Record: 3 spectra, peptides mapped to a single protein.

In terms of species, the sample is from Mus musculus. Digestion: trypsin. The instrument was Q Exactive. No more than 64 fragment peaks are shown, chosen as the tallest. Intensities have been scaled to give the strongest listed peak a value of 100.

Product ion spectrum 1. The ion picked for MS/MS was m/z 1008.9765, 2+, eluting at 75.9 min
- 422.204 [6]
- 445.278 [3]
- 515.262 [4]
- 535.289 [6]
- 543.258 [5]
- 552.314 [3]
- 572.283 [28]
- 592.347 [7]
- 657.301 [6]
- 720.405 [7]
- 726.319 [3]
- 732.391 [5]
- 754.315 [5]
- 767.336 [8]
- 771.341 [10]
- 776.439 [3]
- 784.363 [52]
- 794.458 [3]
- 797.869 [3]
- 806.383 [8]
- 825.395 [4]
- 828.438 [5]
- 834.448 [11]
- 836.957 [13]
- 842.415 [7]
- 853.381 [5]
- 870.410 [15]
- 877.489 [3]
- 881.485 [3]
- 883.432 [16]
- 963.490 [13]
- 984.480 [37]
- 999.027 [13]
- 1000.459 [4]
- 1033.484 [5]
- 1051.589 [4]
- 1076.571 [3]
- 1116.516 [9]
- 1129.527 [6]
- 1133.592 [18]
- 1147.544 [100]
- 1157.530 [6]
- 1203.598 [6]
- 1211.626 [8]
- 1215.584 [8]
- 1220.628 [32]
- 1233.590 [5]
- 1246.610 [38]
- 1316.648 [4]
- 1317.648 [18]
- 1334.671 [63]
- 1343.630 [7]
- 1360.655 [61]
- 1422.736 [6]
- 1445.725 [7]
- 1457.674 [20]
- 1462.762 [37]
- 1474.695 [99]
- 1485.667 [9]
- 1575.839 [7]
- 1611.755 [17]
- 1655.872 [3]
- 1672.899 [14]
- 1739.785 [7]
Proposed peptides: {"YLEHNNVYTVPDSYFR": "secure, 99%"}
Identified fragments:
572.283,y4
784.363,y6
883.432,y7
984.480,y8
1147.544,y9
1246.610,y10
1360.655,y11
1474.695,y12
1611.755,y13
806.383,y13++
543.258,b4
657.301,b5
771.341,b6
870.410,b7
1033.484,b8
1233.590,b10
767.336,y6-NH3
1129.527,y9-H2O
1343.630,y11-NH3
1457.674,y12-NH3
797.869,y13-NH3++
754.315,b6-NH3
853.381,b7-NH3
1116.516,b9-H2O
1215.584,b10-H2O
515.262,a4
842.415,a7
1000.459,parent-NH3++

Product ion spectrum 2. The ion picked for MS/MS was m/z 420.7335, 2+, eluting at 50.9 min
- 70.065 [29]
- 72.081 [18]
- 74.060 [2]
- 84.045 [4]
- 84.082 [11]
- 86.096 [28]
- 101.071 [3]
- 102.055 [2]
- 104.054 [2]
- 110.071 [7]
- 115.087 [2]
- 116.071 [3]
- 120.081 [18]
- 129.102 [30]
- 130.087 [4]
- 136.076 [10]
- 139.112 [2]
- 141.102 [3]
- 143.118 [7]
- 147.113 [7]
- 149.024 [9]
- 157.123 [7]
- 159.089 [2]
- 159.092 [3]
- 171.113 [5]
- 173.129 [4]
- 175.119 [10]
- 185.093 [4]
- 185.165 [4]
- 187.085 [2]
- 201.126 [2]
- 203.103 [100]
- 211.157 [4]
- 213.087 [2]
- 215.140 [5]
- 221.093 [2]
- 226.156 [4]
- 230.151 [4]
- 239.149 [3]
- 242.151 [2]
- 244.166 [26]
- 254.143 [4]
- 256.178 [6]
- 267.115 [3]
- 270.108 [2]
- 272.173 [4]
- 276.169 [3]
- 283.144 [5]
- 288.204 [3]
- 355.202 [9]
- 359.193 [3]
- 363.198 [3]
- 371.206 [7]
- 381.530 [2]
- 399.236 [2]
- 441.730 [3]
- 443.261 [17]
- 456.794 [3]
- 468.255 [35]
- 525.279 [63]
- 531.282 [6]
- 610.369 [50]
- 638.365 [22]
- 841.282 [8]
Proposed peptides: {"RVPDGLPS": "probable, 90%"}
Identified fragments:
203.103,y2
256.178,b2
468.255,b4
525.279,b5
638.365,b6
185.093,y2-H2O
355.202,y4-H2O
239.149,b2-NH3
610.369,a6
143.118,int GL-CO
171.113,int GL
213.087,int PD
270.108,int PDG
70.065,imm(P)
72.081,imm(V)
86.096,imm(L/I)

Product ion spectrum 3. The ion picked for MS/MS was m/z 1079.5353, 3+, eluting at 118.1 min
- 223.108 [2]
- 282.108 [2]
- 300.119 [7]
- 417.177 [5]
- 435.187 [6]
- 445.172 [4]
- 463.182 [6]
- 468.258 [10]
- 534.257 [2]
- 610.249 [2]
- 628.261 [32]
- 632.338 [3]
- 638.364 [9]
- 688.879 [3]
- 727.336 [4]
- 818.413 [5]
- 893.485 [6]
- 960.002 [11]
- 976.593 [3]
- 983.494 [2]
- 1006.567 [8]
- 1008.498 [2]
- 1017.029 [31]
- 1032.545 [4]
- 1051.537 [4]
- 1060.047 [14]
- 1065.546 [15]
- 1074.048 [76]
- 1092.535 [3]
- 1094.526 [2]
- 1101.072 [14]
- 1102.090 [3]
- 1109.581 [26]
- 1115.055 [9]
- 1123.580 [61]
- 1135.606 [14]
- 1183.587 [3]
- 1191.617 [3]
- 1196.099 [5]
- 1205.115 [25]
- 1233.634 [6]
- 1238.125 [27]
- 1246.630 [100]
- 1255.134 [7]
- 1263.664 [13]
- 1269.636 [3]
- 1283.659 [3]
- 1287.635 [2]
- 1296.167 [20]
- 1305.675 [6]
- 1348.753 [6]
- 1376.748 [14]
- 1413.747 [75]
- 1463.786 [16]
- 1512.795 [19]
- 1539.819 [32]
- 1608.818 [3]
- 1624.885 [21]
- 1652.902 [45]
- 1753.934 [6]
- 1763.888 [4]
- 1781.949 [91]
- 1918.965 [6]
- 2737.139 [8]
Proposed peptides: {"RVPDGLPSALEQLYLEHNNVYTVPDSYF": "secure, 99%"}
Identified fragments:
628.261,y5
727.336,y6
468.258,b4
638.364,b6
893.485,b9
1006.567,b10
1135.606,b11
1263.664,b12
632.338,b12++
1376.748,b13
688.879,b13++
1539.819,b14
1652.902,b15
1781.949,b16
960.002,b17++
1017.029,b18++
1074.048,b19++
1123.580,b20++
1205.115,b21++
610.249,y5-H2O
1246.630,b12-NH3
1065.546,b19-NH3++
1115.055,b20-NH3++
1196.099,b21-H2O++
1296.167,b23-H2O++
1348.753,a13
282.108,int PDS-H2O
300.119,int PDS
463.182,int PDSY
534.257,int EQLY

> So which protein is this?
Fibromodulin (Fmod, P50608).

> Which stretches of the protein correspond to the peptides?
RVPDGLPS (237-244), RVPDGLPSALEQLYLEHNNVYTVPDSYF (237-264), YLEHNNVYTVPDSYFR (250-265).

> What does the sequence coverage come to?
They account for 29 of the protein's 376 residues (8%).